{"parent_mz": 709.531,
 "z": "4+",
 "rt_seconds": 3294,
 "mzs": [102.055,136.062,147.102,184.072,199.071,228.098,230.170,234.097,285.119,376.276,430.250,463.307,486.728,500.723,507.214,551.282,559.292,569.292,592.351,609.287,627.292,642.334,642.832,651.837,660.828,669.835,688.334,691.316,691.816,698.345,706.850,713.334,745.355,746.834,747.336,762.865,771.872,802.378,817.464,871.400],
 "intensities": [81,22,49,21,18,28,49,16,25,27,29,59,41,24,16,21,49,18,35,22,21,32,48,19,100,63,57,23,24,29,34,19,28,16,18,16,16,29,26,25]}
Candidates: {"(+229.16)-AEEEGGS(+79.97)EEEGS(+79.97)DRS(+79.97)PQESK(+229.16)": "fairly high"}
Mods: a TMT 6/10/11-plex tag on the N-terminus, phosphorylation on S7, phosphorylation on S12, phosphorylation on S15 and a TMT 6/10/11-plex tag on K20; Formula: C98[13C]8H172N27[15N]2O55P3; Explained intensity: 42%; Species: Mus musculus; Neutral mass: 2834.095 Da; Residues whose order the peaks leave open: A1-E2, S7-S15, P16-Q17
Peak assignments: [(102.06, "E immonium"), (230.17, "intact tag"), (376.28, "y1"), (430.25, "b2"), (463.31, "y2"), (559.29, "b3"), (592.35, "y3"), (688.33, "b4"), (691.32, "y10-H3PO4++"), (691.82, "y10-H3PO4++ M+1"), (745.36, "b5"), (802.38, "b6"), (817.46, "y5"), (871.40, "b7-H3PO4")]

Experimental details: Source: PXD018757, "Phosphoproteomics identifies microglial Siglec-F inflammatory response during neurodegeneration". Source organism: Mus musculus. Sample conditions: method: TMT labelled, phosphopeptide enrichment, LC-MS/MS. Proteins were digested with trypsin. Tandem mass spectra were obtained by HCD.